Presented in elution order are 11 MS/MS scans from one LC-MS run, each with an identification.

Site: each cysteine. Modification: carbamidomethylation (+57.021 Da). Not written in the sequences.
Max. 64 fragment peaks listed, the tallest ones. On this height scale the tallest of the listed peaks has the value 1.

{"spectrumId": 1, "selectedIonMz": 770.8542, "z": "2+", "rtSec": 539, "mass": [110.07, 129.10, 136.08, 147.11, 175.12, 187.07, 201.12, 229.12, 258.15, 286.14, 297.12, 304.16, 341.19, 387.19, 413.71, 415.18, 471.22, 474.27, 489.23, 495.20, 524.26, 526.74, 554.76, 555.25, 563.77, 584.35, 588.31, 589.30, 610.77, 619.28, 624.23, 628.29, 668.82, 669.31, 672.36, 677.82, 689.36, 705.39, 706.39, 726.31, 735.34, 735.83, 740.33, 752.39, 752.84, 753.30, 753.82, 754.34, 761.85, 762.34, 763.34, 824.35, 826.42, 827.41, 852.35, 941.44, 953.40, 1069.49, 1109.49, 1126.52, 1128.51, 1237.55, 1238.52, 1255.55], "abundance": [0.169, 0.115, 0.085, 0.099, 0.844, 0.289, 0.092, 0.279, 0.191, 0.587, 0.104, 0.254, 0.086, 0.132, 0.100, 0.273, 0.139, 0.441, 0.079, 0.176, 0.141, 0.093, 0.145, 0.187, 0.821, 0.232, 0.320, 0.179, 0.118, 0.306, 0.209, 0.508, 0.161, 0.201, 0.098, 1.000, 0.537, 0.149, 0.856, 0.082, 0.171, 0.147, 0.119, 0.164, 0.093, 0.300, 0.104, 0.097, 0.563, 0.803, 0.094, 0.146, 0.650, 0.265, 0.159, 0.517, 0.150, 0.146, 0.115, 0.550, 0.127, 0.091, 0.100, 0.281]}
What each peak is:
y1 +R: 175.12
y2 +E: 304.16
y4 +GI: 474.27
y5 +N: 588.31
y6 +T: 689.36
y7 +H: 826.42
y7^2: 413.71
y8 +D: 941.44
y8^2: 471.22
y9 +Q: 1069.49
y10 +G: 1126.52
y10^2: 563.77
y11 +E: 1255.55
y11^2: 628.29
y12^2 +V: 677.82
y13^2 +D: 735.34
b2 +AD: 187.07
b3 +V: 286.14
b4 +E: 415.18
b8: 852.35
b9 +T: 953.40
b12 +NGI: 1237.55
b12^2: 619.28
y9-NH3^2: 526.74
y10-NH3: 1109.49
y10-H2O^2: 554.76
y10-NH3^2: 555.25
y11-NH3: 1238.52
y12-H2O^2: 668.82
y12-NH3^2: 669.31
b12-NH3^2: 610.77
a3: 258.15
a4: 387.19
a8: 824.35
precursor-H2O^2: 761.85
precursor-NH3^2: 762.34
int. VE-CO: 201.12
int. VE: 229.12
H immonium: 110.07
Suggested sequence: ADVEGQDHTNGIER - 99%
Elemental formula: C61H97N21O26; Precursor mass error: +1.6 ppm; Observed mass: 1539.694 Da

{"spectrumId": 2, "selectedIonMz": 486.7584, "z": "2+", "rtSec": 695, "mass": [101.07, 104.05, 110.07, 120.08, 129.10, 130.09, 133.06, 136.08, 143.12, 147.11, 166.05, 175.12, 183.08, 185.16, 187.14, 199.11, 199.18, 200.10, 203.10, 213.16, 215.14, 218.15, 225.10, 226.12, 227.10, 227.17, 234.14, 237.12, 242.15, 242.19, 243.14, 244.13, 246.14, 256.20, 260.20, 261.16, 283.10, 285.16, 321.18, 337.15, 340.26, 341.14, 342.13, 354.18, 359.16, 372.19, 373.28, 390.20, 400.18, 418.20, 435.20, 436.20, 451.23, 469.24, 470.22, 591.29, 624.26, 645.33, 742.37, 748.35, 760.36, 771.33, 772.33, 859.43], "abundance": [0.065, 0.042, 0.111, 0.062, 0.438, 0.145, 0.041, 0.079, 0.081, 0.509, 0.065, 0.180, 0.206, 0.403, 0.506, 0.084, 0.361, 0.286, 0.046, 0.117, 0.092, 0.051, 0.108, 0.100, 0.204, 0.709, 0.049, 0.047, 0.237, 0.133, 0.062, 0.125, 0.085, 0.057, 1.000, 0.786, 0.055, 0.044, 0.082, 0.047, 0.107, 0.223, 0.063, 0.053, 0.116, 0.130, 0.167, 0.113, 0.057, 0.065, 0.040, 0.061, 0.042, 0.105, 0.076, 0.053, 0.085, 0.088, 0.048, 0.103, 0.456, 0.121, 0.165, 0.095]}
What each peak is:
y1 +R: 175.12
y3 +QD: 418.20
y5 +NI: 645.33
y6 +D: 760.36
y7 +V: 859.43
b2 +IV: 213.16
a2: 185.16
Q immonium: 101.07
Suggested sequence: IVDNIQDR - 90%
Elemental formula: C40H69N13O15; Precursor mass error: -1.4 ppm; Observed mass: 971.502 Da
Probably co-isolated: AQFGMDSSK [z=2] - y1 147.11, b2 200.10, y2 234.14, y3 321.18, y4 436.20, y6 624.26, y7 771.33

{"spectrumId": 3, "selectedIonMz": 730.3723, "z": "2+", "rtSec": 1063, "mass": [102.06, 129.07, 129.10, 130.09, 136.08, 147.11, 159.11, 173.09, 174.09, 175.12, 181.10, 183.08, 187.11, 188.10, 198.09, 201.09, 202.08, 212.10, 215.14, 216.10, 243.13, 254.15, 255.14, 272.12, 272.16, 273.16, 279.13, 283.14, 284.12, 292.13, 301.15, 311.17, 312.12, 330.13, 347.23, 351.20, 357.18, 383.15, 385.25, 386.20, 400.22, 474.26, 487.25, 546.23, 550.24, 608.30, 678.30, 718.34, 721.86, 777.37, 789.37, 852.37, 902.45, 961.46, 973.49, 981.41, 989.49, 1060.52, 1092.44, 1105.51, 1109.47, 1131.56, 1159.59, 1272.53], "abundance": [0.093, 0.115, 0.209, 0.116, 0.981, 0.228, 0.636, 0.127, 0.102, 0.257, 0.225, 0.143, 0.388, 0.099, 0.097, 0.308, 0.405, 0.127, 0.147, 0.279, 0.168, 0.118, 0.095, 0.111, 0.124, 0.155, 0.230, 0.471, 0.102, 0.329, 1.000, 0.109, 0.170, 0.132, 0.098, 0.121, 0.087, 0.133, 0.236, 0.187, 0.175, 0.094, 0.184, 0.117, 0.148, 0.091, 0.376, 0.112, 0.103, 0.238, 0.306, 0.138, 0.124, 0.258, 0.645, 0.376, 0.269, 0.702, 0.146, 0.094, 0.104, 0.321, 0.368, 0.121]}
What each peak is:
y1 +K: 147.11
y6: 550.24
y8 +GA: 678.30
y9 +V: 777.37
y11 +PV: 973.49
y12 +S: 1060.52
y13 +V: 1159.59
b2 +NS: 202.08
b3 +V: 301.15
b4 +V: 400.22
b5 +S: 487.25
y1-H2O: 129.10
y1-NH3: 130.09
b3-H2O: 283.14
b3-NH3: 284.12
a2: 174.09
a3: 273.16
precursor-NH3^2: 721.86
Suggested sequence: NSVVSPVVGAGGDSSK - 99%
Elemental formula: C60H102N18O24; Precursor mass error: -1.0 ppm; Observed mass: 1458.730 Da
Probably co-isolated: EAEAASLAEDAQQK [z=2] - b2 201.09, b3 330.13, y4 474.26, y6 718.34, y7 789.37, y8 902.45, y9 989.49, y11 1131.56

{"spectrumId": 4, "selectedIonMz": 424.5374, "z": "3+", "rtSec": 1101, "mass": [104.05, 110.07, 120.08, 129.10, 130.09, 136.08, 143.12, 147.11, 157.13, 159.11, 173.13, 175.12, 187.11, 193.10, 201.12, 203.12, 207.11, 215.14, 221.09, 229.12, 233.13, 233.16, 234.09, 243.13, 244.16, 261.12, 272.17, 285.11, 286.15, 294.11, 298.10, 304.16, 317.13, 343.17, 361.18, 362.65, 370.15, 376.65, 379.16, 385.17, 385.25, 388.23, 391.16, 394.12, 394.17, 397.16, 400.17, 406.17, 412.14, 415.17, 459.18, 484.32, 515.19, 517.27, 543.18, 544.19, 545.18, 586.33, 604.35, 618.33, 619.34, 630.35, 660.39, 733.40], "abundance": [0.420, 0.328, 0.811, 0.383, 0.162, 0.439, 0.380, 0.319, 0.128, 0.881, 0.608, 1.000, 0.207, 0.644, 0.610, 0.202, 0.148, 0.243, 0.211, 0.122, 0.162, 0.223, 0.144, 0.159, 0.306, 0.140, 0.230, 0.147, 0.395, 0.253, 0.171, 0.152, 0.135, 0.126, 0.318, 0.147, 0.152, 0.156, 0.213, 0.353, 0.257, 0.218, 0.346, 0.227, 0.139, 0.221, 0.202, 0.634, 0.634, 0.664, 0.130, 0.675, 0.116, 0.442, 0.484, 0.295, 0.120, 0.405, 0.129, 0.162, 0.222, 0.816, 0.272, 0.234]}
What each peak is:
y1 +R: 175.12
y3 +NV: 388.23
y4 +E: 517.27
y5 +L: 630.35
b2 +HC: 298.10
b3 +N: 412.14
b4 +M: 543.18
a4: 515.19
M immonium: 104.05
H immonium: 110.07
Suggested sequence: HCNMVLENVR - 99%
Elemental formula: C51H86N18O16S2; Precursor mass error: -0.5 ppm; Observed mass: 1270.590 Da

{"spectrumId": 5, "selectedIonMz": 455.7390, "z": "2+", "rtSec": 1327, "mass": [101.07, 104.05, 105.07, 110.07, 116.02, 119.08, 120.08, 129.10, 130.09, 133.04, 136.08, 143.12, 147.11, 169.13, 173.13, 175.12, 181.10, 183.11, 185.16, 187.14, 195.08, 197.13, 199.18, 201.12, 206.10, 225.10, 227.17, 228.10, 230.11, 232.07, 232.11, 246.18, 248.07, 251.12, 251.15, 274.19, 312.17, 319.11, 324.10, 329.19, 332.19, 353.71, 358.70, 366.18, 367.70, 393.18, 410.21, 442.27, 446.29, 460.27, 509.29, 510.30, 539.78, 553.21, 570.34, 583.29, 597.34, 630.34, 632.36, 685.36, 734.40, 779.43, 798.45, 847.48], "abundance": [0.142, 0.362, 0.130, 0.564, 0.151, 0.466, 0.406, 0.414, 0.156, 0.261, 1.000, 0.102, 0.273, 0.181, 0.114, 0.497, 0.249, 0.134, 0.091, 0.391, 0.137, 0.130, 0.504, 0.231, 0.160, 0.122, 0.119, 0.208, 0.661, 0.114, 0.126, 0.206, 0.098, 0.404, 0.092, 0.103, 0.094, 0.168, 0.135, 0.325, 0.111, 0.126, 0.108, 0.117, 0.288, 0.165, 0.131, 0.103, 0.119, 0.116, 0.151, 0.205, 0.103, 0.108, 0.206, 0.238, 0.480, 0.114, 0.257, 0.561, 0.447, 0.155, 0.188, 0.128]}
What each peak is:
y1 +K: 147.11
y2 +V: 246.18
y4 +TV: 446.29
y6 +AD: 632.36
y7 +F: 779.43
y1-H2O: 129.10
y1-NH3: 130.09
a2: 251.12
M immonium: 104.05
F immonium: 120.08
Suggested sequence: MFADTVVK - 95%
Elemental formula: C41H67N9O12S; Precursor mass error: +0.5 ppm; Observed mass: 909.463 Da
Probably co-isolated: TQYCVSCAIHSHVVR [z=4] - y1 175.12, b2 230.11, y2 274.19, b3 393.18, b4 553.21, y5 597.34, y6 734.40, y7 847.48

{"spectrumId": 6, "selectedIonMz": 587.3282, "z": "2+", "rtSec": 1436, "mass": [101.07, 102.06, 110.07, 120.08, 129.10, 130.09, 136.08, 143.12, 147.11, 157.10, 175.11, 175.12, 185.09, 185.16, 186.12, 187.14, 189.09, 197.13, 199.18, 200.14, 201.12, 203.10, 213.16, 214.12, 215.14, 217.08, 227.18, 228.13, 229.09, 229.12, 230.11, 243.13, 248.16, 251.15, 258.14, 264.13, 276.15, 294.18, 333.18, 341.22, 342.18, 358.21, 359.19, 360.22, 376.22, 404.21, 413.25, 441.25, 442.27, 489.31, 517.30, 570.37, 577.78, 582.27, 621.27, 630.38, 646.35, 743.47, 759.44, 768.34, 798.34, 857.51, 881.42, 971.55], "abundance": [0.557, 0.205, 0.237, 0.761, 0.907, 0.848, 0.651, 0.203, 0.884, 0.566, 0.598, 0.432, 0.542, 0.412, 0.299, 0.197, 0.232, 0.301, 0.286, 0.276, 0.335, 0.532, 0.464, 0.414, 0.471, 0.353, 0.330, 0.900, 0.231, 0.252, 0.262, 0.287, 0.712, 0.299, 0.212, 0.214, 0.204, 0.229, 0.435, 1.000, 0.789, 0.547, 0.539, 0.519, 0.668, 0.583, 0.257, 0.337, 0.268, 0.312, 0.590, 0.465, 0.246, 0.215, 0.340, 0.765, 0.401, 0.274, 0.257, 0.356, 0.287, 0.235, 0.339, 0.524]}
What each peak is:
y1 +K: 147.11
y2 +E: 276.15
y3 +G: 333.18
y4 +A: 404.21
y5 +L: 517.30
y6 +L: 630.38
y7 +L: 743.47
y8 +N: 857.51
y9 +N: 971.55
b2 +TT: 203.10
y1-H2O: 129.10
y1-NH3: 130.09
y2-H2O: 258.14
b2-H2O: 185.09
a2: 175.11
int. NLL: 341.22
int. NNL: 342.18
E immonium: 102.06
Suggested sequence: TTNNLLLAGEK - 99%
Elemental formula: C50H88N14O18; Precursor mass error: +1.5 ppm; Observed mass: 1172.642 Da

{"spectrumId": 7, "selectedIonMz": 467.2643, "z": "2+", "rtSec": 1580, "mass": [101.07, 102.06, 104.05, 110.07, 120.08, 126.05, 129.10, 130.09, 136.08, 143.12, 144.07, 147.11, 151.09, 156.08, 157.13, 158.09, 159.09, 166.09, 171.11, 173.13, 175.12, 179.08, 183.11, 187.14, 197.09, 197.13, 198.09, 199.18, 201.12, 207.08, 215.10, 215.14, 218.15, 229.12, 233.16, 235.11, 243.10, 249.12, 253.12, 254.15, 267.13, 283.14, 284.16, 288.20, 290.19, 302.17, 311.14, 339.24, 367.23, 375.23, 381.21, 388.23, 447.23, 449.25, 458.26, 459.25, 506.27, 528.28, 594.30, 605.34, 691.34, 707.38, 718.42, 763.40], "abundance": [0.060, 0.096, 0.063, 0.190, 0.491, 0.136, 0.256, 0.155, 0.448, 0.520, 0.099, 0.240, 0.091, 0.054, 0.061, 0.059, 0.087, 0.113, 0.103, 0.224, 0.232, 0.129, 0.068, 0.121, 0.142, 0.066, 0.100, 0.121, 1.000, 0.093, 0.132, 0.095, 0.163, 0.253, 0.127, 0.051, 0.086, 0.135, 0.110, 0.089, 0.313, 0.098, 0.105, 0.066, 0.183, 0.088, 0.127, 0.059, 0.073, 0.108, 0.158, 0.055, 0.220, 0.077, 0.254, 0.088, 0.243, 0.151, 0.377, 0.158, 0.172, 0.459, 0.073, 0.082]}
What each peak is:
y1 +R: 175.12
y2 +I: 288.20
y3 +S: 375.23
y4 +M: 506.27
y5 +V: 605.34
y6 +I: 718.42
y1-NH3: 158.09
b2-H2O: 198.09
a1: 101.07
precursor-H2O^2: 458.26
M immonium: 104.05
Suggested sequence: QSIVMSIR - 90%
Elemental formula: C39H72N12O12S; Precursor mass error: +2.9 ppm; Observed mass: 932.514 Da

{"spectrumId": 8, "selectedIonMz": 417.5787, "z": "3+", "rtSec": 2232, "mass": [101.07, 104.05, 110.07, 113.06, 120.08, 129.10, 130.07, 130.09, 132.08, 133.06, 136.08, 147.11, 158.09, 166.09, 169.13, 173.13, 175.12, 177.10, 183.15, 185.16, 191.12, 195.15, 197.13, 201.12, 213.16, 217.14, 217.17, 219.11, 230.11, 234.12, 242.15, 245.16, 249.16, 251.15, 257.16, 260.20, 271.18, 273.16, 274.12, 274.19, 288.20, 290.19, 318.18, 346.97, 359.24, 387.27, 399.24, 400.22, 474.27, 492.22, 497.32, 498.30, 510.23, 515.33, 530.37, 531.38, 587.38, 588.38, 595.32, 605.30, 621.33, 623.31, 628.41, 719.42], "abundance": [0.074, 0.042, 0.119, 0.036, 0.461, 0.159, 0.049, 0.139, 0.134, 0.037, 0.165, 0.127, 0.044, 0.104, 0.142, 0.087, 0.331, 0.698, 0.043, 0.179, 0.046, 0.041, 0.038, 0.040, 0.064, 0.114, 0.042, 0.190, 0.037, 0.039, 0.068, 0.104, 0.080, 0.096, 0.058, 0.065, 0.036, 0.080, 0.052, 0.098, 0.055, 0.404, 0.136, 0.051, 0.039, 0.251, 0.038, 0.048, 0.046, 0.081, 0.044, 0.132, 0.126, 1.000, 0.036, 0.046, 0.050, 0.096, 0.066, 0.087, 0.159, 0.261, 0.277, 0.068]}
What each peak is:
y1 +R: 175.12
y2 +V: 274.19
y3 +I: 387.27
y4 +Q: 515.33
y5 +L: 628.41
b2 +IH: 251.15
b5 +GDS: 510.23
b6 +L: 623.31
y1-NH3: 158.09
y2-NH3: 257.16
y4-H2O: 497.32
y4-NH3: 498.30
b5-H2O: 492.22
b6-H2O: 605.30
a6: 595.32
Q immonium: 101.07
H immonium: 110.07
Suggested sequence: IHGDSLLQIVR - 99%
Elemental formula: C55H95N17O16; Precursor mass error: +0.0 ppm; Observed mass: 1249.714 Da

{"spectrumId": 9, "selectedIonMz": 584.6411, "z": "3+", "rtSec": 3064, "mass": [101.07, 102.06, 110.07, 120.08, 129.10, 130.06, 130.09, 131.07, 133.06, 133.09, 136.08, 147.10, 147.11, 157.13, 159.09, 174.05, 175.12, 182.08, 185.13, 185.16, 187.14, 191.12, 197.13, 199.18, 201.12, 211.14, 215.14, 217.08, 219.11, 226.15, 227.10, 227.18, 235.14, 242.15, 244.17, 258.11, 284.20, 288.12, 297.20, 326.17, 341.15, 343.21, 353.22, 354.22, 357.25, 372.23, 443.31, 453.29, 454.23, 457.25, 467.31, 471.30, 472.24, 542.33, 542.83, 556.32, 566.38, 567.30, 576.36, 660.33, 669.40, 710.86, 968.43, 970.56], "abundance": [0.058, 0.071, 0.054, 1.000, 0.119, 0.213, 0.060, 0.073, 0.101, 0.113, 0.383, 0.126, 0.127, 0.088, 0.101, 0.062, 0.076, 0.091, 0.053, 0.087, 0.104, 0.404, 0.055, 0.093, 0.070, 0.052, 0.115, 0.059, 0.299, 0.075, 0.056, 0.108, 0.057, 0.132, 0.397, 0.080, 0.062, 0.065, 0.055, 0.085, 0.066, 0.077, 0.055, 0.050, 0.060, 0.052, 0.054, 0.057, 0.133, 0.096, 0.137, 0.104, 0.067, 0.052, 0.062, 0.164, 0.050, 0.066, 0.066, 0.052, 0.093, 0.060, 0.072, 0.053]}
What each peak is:
y1 +K: 147.11
y2 +P: 244.17
y9^2: 567.30
y11^2 +DA: 660.33
y12^2 +T: 710.86
b2 +FA: 219.11
y1-H2O: 129.10
y1-NH3: 130.09
y2-H2O: 226.15
a2: 191.12
int. AL-CO: 157.13
int. AL: 185.13
int. LT-CO: 187.14
int. LT-H2O: 197.13
int. IL-CO: 199.18
int. LP: 211.14
int. LT: 215.14
int. TD: 217.08
int. IL: 227.18
int. TDA: 288.12
E immonium: 102.06
H immonium: 110.07
F immonium: 120.08
Y immonium: 136.08
Suggested sequence: FALTDAYESHFILPK - 99%
Elemental formula: C84H122N18O23; Precursor mass error: +4.8 ppm; Observed mass: 1750.901 Da

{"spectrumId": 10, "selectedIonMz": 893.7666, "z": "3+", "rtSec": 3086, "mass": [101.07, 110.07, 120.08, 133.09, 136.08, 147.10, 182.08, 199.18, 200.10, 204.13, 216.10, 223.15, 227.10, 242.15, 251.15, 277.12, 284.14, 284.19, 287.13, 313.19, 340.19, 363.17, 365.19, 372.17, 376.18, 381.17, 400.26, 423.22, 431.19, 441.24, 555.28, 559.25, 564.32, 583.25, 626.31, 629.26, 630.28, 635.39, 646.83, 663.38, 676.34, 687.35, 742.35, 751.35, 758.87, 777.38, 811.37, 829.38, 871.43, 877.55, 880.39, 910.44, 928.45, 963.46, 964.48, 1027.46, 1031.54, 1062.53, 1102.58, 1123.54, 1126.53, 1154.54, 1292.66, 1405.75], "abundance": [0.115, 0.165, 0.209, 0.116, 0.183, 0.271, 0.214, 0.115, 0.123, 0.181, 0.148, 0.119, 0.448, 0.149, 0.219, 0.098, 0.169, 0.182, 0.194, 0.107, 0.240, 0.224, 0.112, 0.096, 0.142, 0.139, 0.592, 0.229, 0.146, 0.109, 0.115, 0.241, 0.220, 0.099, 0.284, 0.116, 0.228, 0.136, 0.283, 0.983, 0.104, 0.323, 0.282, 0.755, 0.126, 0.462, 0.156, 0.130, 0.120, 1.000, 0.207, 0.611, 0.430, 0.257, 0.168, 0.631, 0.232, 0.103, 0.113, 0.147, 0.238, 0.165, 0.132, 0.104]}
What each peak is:
y3 +M[+15.9949]AK: 365.19
y7: 751.35
y7^2: 376.18
y8 +E: 880.39
y9 +F: 1027.46
y10 +V: 1126.53
b3 +AYH: 372.17
b5 +EQ: 629.26
b6 +L: 742.35
b7 +S: 829.38
b8 +V: 928.45
b10 +PE: 1154.54
b14^2: 777.38
y7-CH4SO: 687.35
y9-CH4SO: 963.46
y10-CH4SO: 1062.53
b6-NH3^2: 363.17
b7-H2O: 811.37
b8-H2O: 910.44
int. TNA: 287.13
int. PEI: 340.19
int. PEIT: 441.24
int. PEITN: 555.28
int. PEITNA: 626.31
Q immonium: 101.07
H immonium: 110.07
F immonium: 120.08
Y immonium: 136.08
Suggested sequence: AYHEQLSVPEITNAVFEPASMM[+15.9949]AK - 85%
Elemental formula: C118H183N29O38S2; Precursor mass error: +2.2 ppm; Observed mass: 2678.278 Da

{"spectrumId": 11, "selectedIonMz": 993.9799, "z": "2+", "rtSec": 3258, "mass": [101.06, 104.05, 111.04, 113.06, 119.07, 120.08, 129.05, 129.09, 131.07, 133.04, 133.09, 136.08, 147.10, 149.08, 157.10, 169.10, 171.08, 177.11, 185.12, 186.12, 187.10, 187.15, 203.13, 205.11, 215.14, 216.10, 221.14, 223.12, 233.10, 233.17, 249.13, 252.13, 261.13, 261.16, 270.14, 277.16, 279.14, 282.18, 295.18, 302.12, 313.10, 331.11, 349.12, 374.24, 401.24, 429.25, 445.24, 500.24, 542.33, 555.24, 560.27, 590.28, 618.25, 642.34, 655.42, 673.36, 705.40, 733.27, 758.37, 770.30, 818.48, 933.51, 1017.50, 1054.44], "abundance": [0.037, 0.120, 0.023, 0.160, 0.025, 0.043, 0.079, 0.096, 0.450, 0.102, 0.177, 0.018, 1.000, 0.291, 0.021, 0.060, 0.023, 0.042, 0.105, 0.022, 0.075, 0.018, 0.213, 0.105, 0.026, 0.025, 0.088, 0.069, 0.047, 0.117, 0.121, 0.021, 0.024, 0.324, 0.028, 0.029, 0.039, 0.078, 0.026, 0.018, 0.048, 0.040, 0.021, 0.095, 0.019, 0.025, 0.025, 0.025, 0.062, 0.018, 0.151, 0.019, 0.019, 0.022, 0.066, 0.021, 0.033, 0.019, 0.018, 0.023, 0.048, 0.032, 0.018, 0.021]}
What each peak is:
y2 +MV: 249.13
y10: 1054.44
b2 +FL: 261.16
b3 +L: 374.24
b5 +PA: 542.33
b6 +L: 655.42
b7 +Y: 818.48
b8 +D: 933.51
a2: 233.17
int. LPA: 282.18
int. CST-H2O: 331.11
int. CST: 349.12
int. PALY: 445.24
int. PALYD: 560.27
int. PTTSAC: 618.25
M immonium: 104.05
F immonium: 120.08
C(cam) immonium: 133.04
Y immonium: 136.08
Suggested sequence: FLLPALYDPTTSACSTMV - 90%
Elemental formula: C89H139N19O28S2; Precursor mass error: -1.3 ppm; Observed mass: 1985.945 Da

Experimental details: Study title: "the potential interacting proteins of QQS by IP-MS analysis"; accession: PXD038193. Organism of origin: Arabidopsis thaliana. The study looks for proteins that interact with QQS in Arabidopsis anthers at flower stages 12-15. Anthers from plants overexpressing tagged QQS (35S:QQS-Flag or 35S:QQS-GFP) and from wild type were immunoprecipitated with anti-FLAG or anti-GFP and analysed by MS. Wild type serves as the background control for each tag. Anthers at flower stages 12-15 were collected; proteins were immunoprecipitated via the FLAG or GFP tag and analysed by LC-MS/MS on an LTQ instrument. Sample details: material: anthers; time: flower stage 12-15; genotype: QQS overexpression (35S:QQS-GFP); extract: anti-GFP immunoprecipitation. Protease used: trypsin. Setup: LTQ, HCD.